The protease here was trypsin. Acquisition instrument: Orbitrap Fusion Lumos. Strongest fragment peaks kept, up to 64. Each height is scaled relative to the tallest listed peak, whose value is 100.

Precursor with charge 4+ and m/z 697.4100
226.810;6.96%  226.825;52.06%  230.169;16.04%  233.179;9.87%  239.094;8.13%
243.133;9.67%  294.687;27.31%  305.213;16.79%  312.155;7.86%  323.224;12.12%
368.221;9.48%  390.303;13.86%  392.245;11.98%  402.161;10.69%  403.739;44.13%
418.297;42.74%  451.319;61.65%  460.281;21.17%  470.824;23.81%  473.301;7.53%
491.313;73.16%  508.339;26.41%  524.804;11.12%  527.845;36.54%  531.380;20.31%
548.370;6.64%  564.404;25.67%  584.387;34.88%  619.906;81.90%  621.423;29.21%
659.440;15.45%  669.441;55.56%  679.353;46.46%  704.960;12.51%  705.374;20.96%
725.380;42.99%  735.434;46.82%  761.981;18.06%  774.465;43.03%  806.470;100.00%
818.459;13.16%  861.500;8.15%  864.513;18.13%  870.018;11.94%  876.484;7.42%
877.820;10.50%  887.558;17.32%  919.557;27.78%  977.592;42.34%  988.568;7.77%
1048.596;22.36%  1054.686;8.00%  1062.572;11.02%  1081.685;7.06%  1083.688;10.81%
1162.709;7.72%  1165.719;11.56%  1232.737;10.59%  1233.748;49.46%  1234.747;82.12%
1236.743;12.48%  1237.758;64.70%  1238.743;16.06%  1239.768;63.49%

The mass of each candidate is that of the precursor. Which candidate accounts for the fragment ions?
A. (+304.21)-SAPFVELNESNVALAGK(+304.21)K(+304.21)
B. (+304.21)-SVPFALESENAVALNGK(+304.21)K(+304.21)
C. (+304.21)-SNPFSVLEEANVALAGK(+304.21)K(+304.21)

Best fit: B

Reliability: 0.99
Annotated peaks:
451.319: y1
470.824: y3++
1054.686: y4
527.845: y4++
584.387: y5++
619.906: y6++
669.441: y7++
704.960: y8++
761.981: y9++
870.018: y11++
392.245: b1
491.313: b2
735.434: b4
806.470: b5
919.557: b6
1048.596: b7
861.500: y11-NH3++
473.301: b2-H2O
402.161: SENA internal
305.213: tag ion